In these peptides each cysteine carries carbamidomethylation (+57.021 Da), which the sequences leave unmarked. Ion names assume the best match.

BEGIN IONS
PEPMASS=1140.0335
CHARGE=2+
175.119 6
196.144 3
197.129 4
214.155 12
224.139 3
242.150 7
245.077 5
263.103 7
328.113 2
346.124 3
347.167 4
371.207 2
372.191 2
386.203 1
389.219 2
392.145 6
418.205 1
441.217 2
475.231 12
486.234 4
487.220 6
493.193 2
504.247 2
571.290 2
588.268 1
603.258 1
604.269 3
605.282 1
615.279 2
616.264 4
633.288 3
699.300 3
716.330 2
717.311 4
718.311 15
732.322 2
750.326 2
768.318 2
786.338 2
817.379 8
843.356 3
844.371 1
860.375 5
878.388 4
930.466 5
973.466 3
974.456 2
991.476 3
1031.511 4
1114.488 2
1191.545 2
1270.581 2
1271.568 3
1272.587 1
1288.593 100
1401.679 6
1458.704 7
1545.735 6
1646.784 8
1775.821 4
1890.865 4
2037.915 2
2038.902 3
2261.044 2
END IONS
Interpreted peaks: 175.119 -> y1, 214.155 -> a2, 224.139 -> b2-H2O, 242.150 -> b2, 245.077 -> int. DE, 263.103 -> int. FD, 328.113 -> int. DET-H2O, 346.124 -> int. DET, 347.167 -> y3, 371.207 -> b3-H2O, 372.191 -> b3-NH3, 389.219 -> b3, 392.145 -> int. FDE, 418.205 -> y4, 475.231 -> y5, 486.234 -> b4-H2O, 487.220 -> b4-NH3, 493.193 -> int. FDET, 504.247 -> b4, 571.290 -> int. PCTLV, 604.269 -> y6, 615.279 -> b5-H2O, 616.264 -> b5-NH3, 633.288 -> b5, 716.330 -> b6-H2O, 717.311 -> b6-NH3, 718.311 -> y7, 817.379 -> y8, 860.375 -> b8-H2O, 878.388 -> b8, 930.466 -> y9, 973.466 -> b9-H2O, 974.456 -> b9-NH3, 991.476 -> b9, 1031.511 -> y10, 1191.545 -> y11, 1270.581 -> y12-H2O, 1271.568 -> y12-NH3, 1288.593 -> y12, 1401.679 -> y13, 1458.704 -> y14, 1545.735 -> y15, 1646.784 -> y16, 1775.821 -> y17, 1890.865 -> y18, 2037.915 -> y19, 2038.902 -> y19 isotope
Likeliest peptide: QIFDETSGLPCTLVNEGAGDR
Confidence: very high, 99%
Mods: only the fixed ones | Matched intensity: 90% | Cleavages seen: 18 of 20 | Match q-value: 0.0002 | Precursor neutral mass: 2278.052 Da | Order taken from the database: Q1-I2, G19-D20

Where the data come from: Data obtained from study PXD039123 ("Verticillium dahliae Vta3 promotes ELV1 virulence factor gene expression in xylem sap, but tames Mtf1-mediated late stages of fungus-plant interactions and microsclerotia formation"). Origin (species): Verticillium dahliae JR2. The sample: strain: JR2; material: mycelium; medium: potato dextrose medium; time: 5 days growth; extract: GFP-Trap pull-down eluate. Digestion of the proteins employed trypsin. Spectra were acquired on Q Exactive HF. Charge deconvolution was applied to those fragments whose charge was readable.